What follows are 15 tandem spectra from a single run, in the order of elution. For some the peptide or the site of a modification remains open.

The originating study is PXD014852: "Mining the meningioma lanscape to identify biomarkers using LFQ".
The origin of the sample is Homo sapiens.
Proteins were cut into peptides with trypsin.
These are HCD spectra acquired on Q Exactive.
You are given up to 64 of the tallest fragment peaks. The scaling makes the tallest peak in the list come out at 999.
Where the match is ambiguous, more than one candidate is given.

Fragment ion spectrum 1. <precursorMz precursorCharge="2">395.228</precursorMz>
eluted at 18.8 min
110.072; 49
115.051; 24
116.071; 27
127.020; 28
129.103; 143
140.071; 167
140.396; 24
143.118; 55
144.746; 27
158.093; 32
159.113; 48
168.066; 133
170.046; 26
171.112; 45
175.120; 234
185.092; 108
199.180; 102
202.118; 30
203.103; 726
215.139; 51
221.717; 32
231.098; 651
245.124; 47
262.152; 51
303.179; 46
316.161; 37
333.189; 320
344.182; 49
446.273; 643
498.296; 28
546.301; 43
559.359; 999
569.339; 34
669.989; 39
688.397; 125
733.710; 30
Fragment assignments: 158.093 y1-NH3, 175.120 y1, 203.103 a2, 231.098 b2, 245.124 y2-NH3, 262.152 y2, 316.161 y3-NH3, 333.189 y3, 344.182 b3, 446.273 y4, 559.359 y5, 688.397 y6
Call: TEIIASR, confident
Bond coverage: 6 of 6; Organism: Homo sapiens; Order not shown by the fragments: none

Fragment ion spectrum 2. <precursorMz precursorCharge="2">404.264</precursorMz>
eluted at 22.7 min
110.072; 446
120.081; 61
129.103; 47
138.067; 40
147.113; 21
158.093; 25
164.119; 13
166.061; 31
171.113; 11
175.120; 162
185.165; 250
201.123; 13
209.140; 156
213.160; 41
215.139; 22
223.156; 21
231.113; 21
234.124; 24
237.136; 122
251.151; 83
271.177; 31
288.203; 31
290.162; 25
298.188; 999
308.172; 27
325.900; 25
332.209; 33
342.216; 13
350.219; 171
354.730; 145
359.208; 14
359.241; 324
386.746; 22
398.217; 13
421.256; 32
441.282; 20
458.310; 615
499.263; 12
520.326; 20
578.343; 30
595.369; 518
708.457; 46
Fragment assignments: 110.072 immonium H, 158.093 y1-NH3, 171.113 internal VA, 175.120 y1, 185.165 a2, 209.140 internal HV-CO, 213.160 b2, 223.156 internal LH-CO, 237.136 internal HV, 251.151 internal LH, 271.177 y2-NH3, 288.203 y2, 298.188 y5++, 308.172 internal HVA, 332.209 b3-H2O, 342.216 y3-NH3, 350.219 b3, 354.730 y6++, 359.241 y3, 421.256 internal LHVA, 441.282 y4-NH3, 458.310 y4, 520.326 b5, 578.343 y5-NH3, 595.369 y5, 708.457 y6
Call: VLHVALR, confident
Bond coverage: 6 of 6; Organism: Homo sapiens; Order not shown by the fragments: none

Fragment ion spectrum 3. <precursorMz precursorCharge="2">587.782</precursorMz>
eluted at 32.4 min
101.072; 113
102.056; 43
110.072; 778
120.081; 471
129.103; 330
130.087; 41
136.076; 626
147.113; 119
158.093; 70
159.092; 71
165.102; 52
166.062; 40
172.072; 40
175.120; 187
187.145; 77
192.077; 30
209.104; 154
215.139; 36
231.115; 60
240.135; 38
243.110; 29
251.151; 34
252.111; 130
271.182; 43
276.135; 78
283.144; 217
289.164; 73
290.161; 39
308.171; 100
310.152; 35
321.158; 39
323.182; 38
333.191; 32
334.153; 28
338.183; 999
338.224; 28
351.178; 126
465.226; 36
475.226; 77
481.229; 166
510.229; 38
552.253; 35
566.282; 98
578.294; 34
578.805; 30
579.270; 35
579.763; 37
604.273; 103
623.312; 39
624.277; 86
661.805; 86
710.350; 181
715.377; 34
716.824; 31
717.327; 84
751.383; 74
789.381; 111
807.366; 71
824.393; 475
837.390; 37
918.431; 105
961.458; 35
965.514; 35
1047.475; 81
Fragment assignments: 110.072 immonium H, 136.076 immonium Y, 158.093 y1-NH3, 175.120 y1, 251.151 internal IH, 252.111 internal HN, 321.158 y2-NH3, 323.182 a3, 338.183 y2, 351.178 b3, 465.226 b4, 481.229 y8++, 510.229 y4, 552.253 b5, 579.270 precursor-NH3++, 623.312 y5, 710.350 y6, 807.366 y7-NH3, 824.393 y7, 837.390 b8, 961.458 y8
Call: (+43.01)-GIHNSIGDYR, likely

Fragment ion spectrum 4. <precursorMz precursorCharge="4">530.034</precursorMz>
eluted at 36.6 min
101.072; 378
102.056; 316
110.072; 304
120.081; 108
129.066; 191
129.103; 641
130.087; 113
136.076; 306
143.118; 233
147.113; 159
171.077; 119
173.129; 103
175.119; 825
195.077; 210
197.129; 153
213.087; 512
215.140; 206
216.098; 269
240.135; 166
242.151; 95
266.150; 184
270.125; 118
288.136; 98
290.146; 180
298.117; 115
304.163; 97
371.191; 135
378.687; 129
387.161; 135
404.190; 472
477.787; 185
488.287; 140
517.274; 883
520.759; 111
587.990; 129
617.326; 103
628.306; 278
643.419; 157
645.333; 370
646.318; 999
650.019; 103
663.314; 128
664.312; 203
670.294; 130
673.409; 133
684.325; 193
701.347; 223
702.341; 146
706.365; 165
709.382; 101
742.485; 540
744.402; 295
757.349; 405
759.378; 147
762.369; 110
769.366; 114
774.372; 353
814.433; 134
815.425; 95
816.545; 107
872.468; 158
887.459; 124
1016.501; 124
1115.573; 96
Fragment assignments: 101.072 immonium Q, 102.056 immonium E, 175.119 y1, 378.687 y6-H2O++, 517.274 y4, 628.306 y5-H2O, 646.318 y5, 744.402 b7, 757.349 y6-NH3, 774.372 y6
Call: (+43.01)-RTLTGTAALTVQSQEDNLR, unlikely

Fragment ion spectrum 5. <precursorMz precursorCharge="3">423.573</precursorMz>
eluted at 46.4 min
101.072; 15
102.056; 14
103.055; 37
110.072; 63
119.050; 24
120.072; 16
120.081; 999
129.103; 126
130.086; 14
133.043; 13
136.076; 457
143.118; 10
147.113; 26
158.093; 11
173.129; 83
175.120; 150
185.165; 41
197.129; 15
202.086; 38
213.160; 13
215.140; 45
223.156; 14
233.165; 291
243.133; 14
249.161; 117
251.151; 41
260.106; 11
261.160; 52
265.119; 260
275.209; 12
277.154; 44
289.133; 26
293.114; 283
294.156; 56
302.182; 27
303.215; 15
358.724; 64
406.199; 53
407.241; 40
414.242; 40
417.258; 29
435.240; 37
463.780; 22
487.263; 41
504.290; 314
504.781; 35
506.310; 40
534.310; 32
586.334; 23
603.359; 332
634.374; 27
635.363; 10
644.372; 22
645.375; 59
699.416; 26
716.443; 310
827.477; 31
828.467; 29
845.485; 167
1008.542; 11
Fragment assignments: 102.056 immonium E, 120.081 immonium F, 136.076 immonium Y, 158.093 y1-NH3, 175.120 y1, 185.165 internal IV-CO, 213.160 internal IV, 215.140 internal EI-CO, 233.165 a2, 243.133 internal EI, 249.161 internal LY-CO, 261.160 b2, 265.119 internal YE-CO, 277.154 internal LY, 293.114 internal YE, 302.182 y5++, 303.215 y2, 358.724 y6++, 406.199 internal LYE, 414.242 y7-H2O++, 417.258 y3, 487.263 y4-NH3, 504.290 y4, 504.781 y8++, 586.334 y5-NH3, 603.359 y5, 699.416 y6-NH3, 716.443 y6, 827.477 y7-H2O, 828.467 y7-NH3, 845.485 y7, 1008.542 y8
Call: FLYEIVSNKR, confident
Bond coverage: 8 of 9; Organism: Homo sapiens; Order not shown by the fragments: F1-L2

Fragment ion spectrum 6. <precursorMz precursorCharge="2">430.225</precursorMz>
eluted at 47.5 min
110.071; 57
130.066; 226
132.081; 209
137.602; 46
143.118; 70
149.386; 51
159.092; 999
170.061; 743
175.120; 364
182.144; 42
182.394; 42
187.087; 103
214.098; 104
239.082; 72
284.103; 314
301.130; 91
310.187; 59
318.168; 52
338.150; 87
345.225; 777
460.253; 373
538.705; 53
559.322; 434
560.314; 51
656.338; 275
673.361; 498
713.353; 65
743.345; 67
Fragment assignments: 159.092 immonium W, 175.120 y1, 284.103 b2-NH3, 301.130 b2, 345.225 y3, 460.253 y4, 559.322 y5, 656.338 y6-NH3, 673.361 y6
Call: WNVDGLR, confident
Bond coverage: 5 of 6; Organism: Homo sapiens; Order not shown by the fragments: G5-L6

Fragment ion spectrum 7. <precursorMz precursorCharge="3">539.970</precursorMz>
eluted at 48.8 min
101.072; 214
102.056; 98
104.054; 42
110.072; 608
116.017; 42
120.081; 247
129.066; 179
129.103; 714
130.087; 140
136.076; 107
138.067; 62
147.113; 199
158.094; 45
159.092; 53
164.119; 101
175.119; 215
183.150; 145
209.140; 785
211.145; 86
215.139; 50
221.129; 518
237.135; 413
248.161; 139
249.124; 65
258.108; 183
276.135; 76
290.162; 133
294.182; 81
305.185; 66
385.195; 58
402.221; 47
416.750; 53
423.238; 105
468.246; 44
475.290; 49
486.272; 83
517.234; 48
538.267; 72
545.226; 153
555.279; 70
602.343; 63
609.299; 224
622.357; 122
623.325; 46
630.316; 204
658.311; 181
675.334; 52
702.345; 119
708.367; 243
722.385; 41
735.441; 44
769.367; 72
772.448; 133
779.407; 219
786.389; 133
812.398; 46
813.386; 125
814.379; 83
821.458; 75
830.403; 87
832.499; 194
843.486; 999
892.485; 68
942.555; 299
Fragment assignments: 101.072 immonium Q, 120.081 immonium F, 129.103 y1-H2O, 130.087 y1-NH3, 147.113 y1, 248.161 y2, 385.195 b3, 416.750 y8++, 475.290 y5, 517.234 a4, 545.226 b4, 622.357 y6, 630.316 a5, 658.311 b5, 735.441 y7, 832.499 y8
Call: (+43.01)-RGQC(+57.02)IKPLFGAVTK, probable
Bond coverage: 9 of 13; Organism: Homo sapiens; Order not shown by the fragments: R1-Q3, G10-V12

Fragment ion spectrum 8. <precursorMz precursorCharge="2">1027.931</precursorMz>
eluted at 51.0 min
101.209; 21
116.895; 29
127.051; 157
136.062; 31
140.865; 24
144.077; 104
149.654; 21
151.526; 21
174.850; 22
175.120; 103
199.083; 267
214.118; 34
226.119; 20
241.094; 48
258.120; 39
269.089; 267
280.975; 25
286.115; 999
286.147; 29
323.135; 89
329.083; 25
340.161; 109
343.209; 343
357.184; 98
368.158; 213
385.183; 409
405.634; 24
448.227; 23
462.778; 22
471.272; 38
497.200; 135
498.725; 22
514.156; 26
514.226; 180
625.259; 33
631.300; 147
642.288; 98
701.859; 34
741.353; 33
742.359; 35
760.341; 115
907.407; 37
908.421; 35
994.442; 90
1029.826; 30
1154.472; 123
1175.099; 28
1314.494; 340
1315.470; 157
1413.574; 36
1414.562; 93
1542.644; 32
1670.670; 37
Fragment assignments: 144.077 a1, 175.120 y1, 214.118 internal NV, 226.119 internal QP, 258.120 a2, 269.089 b2-NH3, 286.115 b2, 343.209 y3, 357.184 a3, 368.158 b3-NH3, 385.183 b3, 471.272 y4, 497.200 b4-NH3, 514.226 b4, 625.259 b5-NH3, 631.300 y5, 642.288 b5, 741.353 b6, 760.341 y6, 907.407 y7, 994.442 y8, 1154.472 y9, 1314.494 y10, 1413.574 y11, 1670.670 y13
Call: (+57.02)-NNVEQVC(+57.02)C(+57.02)SFEC(+57.02)QPAR, likely

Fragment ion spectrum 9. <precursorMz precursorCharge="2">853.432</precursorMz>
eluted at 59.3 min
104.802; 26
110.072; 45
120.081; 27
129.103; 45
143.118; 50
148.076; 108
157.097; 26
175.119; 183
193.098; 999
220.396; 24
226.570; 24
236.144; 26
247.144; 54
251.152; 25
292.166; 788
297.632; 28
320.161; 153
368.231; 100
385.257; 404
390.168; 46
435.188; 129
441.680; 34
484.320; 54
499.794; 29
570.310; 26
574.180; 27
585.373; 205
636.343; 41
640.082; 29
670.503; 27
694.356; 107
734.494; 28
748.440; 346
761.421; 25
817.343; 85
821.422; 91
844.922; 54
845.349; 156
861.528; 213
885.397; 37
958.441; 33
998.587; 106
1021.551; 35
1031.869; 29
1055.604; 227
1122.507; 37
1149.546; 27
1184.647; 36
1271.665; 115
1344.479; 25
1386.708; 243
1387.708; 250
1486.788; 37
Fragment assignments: 110.072 immonium H, 175.119 y1, 193.098 a1, 251.152 internal HL, 292.166 a2, 320.161 b2, 368.231 y3-NH3, 385.257 y3, 435.188 b3, 484.320 y4, 499.794 y8++, 585.373 y5, 636.343 y11++, 748.440 y6, 844.922 precursor-NH3++, 845.349 b7, 861.528 y7, 958.441 b8, 998.587 y8, 1055.604 y9, 1184.647 y10, 1271.665 y11, 1386.708 y12, 1387.708 y12 isotope
Call: (+57.02)-YVDSEGHLYTVPIR, likely

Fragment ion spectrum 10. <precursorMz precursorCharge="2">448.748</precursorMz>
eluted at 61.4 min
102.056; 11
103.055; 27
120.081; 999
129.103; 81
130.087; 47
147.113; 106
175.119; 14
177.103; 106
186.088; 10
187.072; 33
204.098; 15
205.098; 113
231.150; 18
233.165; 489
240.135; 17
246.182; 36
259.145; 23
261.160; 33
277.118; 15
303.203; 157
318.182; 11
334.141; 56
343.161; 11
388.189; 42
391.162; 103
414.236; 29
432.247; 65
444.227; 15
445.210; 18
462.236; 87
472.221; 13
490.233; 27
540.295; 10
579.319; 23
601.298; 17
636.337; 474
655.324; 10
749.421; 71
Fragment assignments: 102.056 immonium E, 120.081 immonium F, 129.103 y1-H2O, 130.087 y1-NH3, 147.113 y1, 177.103 internal GF-CO, 187.072 internal EG, 205.098 internal GF, 233.165 a2, 246.182 y2, 261.160 b2, 277.118 internal FE, 303.203 y3, 318.182 b3, 334.141 internal GFE, 391.162 internal GFEG, 414.236 y4-H2O, 432.247 y4, 579.319 y5, 636.337 y6, 749.421 y7
Call: FIGFEGVK, confident
Bond coverage: 7 of 7; Organism: Homo sapiens; Order not shown by the fragments: none

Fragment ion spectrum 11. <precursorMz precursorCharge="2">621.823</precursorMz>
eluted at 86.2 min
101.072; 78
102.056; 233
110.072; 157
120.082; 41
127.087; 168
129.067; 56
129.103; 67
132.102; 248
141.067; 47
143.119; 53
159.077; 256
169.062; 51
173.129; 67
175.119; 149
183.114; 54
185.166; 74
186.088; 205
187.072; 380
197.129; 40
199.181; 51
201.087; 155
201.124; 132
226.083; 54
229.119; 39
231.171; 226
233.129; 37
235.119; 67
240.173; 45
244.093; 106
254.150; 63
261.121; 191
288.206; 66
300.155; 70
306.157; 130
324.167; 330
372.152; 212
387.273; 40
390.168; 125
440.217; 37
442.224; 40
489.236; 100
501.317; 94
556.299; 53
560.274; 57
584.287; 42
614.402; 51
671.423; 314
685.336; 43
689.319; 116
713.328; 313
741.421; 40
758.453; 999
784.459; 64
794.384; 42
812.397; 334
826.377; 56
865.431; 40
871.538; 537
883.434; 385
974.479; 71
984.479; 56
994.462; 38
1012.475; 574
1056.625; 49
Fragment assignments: 102.056 immonium E, 110.072 immonium H, 132.102 y1, 231.171 y2, 300.155 internal EVA, 306.157 b3-H2O, 324.167 b3, 390.168 internal PYE, 442.224 b8++, 489.236 internal PYEV, 560.274 internal PYEVA, 584.287 b5, 685.336 a6, 689.319 internal PYEVAE, 713.328 b6, 794.384 b7-H2O, 812.397 b7, 865.431 b8-H2O, 883.434 b8, 984.479 a9, 994.462 b9-H2O, 1012.475 b9
Call: SVHPYEVAEVI, confident
Bond coverage: 7 of 10; Organism: Homo sapiens; Order not shown by the fragments: S1-H3, P4-Y5

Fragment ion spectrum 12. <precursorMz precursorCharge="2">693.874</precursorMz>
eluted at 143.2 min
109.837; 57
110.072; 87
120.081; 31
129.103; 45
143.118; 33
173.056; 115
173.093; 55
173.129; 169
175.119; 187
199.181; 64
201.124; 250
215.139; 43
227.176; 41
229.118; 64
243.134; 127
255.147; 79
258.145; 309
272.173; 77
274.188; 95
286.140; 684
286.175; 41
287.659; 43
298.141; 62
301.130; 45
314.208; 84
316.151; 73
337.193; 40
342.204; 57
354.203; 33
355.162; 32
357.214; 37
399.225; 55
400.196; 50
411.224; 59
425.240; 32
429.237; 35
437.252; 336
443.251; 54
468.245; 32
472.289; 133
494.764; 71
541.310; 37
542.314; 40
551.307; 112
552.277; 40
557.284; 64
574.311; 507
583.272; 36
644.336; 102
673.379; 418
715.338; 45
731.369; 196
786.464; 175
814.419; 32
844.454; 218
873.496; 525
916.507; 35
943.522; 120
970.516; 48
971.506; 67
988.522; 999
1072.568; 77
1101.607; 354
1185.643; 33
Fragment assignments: 110.072 immonium H, 173.056 b2, 173.129 internal SL-CO, 175.119 y1, 199.181 internal LI-CO, 201.124 internal SL, 227.176 internal LI, 229.118 internal ID, 258.145 a3, 274.188 y2, 286.140 b3, 298.141 internal IDS-H2O, 301.130 internal HY, 316.151 internal IDS, 342.204 internal LID, 399.225 b4, 400.196 internal VHY, 429.237 internal LIDS, 437.252 y3, 494.764 y8++, 551.307 y9++, 557.284 b10++, 574.311 y4, 583.272 b6-H2O, 673.379 y5, 786.464 y6, 873.496 y7, 970.516 y8-H2O, 988.522 y8, 1101.607 y9
Call: DGLIDSLVHYVR, confident
Bond coverage: 10 of 11; Organism: Homo sapiens; Order not shown by the fragments: D1-G2

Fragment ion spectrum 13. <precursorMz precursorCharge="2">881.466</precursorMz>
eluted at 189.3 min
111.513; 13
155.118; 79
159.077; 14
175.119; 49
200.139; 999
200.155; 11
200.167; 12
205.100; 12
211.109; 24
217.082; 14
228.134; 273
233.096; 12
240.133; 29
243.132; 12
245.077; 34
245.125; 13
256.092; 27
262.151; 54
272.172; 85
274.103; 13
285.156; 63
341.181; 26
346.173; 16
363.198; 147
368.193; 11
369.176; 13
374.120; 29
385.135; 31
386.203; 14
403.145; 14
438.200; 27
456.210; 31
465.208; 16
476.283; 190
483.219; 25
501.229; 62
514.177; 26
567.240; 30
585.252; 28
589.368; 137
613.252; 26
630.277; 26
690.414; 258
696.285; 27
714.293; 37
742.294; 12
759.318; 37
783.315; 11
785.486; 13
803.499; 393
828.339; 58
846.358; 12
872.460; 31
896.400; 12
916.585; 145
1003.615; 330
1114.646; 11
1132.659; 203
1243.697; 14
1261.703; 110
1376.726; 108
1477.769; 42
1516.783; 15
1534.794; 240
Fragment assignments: 159.077 internal GT, 175.119 y1, 200.139 a2, 217.082 internal TD, 228.134 b2, 245.077 internal DE, 245.125 y2-NH3, 256.092 internal GTD-H2O, 262.151 y2, 274.103 internal GTD, 285.156 b3, 346.173 y3-NH3, 363.198 y3, 368.193 b4-H2O, 374.120 internal DEE, 386.203 b4, 403.145 internal GTDE, 476.283 y4, 483.219 b5-H2O, 501.229 b5, 589.368 y5, 630.277 b6, 690.414 y6, 759.318 b7, 785.486 y7-H2O, 803.499 y7, 828.339 b8-H2O, 872.460 precursor-H2O++, 916.585 y8, 1003.615 y9, 1114.646 y10-H2O, 1132.659 y10, 1243.697 y11-H2O, 1261.703 y11, 1376.726 y12, 1477.769 y13, 1516.783 y14-H2O, 1534.794 y14
Call: (+57.02)-GLGTDEESILTLLTSR, possible

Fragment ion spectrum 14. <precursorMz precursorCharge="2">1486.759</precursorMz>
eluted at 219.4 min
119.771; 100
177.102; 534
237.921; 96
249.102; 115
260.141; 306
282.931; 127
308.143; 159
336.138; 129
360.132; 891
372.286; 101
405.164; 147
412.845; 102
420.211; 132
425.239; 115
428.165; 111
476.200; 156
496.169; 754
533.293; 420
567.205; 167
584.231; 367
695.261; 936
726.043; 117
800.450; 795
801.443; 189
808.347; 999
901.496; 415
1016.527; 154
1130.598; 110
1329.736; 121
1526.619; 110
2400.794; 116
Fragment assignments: 177.102 a1, 308.143 a2, 336.138 b2, 360.132 internal C(+57.02)AQ, 420.211 y4, 425.239 internal PVLD, 496.169 b3, 533.293 y5, 567.205 b4, 695.261 b5, 800.450 y8, 808.347 b6, 901.496 y9, 1016.527 y10, 1329.736 y13
Call: (+57.02)-FMC(+57.02)AQLPNPVLDSISIIDTPGILSGEK, possible

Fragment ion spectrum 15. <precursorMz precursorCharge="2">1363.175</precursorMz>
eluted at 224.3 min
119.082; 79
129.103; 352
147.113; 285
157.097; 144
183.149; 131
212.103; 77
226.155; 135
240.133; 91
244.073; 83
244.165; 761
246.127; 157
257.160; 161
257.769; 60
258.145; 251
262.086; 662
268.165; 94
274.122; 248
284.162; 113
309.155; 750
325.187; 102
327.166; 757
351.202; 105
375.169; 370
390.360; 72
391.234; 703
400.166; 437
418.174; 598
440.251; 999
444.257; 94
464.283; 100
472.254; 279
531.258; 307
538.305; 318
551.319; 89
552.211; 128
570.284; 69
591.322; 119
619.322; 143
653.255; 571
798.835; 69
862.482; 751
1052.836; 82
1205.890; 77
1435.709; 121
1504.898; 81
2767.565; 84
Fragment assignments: 129.103 a1, 147.113 y1, 157.097 b1, 212.103 internal PN, 226.155 y2-H2O, 240.133 b2-H2O, 244.073 internal TC(+57.02)-H2O, 244.165 y2, 246.127 internal C(+57.02)I-CO, 258.145 b2, 262.086 internal TC(+57.02), 268.165 internal PLG, 274.122 internal C(+57.02)I, 325.187 internal LPN, 375.169 internal TC(+57.02)I, 391.234 y3, 400.166 b3-H2O, 418.174 b3, 472.254 internal PNLF, 531.258 b4, 538.305 y4, 552.211 internal C(+57.02)IYD, 619.322 internal PNLFF, 862.482 y7, 1435.709 y12
Call: (+43.01)-ITC(+57.02)IYDPLGTISEEDLPNLFFPK, possible